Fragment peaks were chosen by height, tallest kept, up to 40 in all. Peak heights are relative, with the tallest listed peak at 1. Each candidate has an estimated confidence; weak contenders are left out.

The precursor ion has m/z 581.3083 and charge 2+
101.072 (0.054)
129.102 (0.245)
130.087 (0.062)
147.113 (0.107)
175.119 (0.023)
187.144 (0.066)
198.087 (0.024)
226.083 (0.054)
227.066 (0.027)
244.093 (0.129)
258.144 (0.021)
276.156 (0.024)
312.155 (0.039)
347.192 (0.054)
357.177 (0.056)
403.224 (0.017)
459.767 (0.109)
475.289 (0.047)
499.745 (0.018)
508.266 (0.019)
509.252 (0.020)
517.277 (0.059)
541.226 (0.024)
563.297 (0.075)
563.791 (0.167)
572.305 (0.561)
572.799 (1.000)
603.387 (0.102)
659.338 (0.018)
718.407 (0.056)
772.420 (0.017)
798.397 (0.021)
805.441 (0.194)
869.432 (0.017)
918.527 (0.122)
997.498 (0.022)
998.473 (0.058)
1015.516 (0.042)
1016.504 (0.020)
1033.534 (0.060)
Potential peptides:
#1 QDISDKKAEK 0.99
Mass error: -1.4 ppm; Bond coverage: 9 of 9; Protein match: Calcium-binding protein 39 (CAB39, Q9Y376); Organism: Homo sapiens; Measured neutral mass: 1160.602 Da
Ion assignments: 572.799 precursor-NH3(2+) | 572.305 precursor-H2O(2+) | 129.102 y_1-H2O | 805.441 y_7 | 244.093 b_2 | 918.527 y_8 | 459.767 y_8(2+) | 147.113 y_1 | 603.387 y_5 | 130.087 y_1-NH3 | 517.277 y_9(2+) | 998.473 b_9-NH3 | 357.177 b_3 | 718.407 y_6 | 101.072 a_1 | 347.192 y_3 | 226.083 b_2-H2O | 475.289 y_4 | 1015.516 b_9 | 227.066 b_2-NH3 | 541.226 b_5-H2O | 276.156 y_2 | 997.498 b_9-H2O | 258.144 y_2-H2O | 798.397 b_7-NH3 | 499.745 b_9-NH3(2+) | 869.432 b_8-NH3 | 403.224 y_7(2+)

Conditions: In terms of species, the sample is from Homo sapiens. The sample: strain: HCC1143; material: cells; extract: HLA class I bound peptides (immunoprecipitation); method: Q Exactive. Spectra were acquired by HCD fragmentation.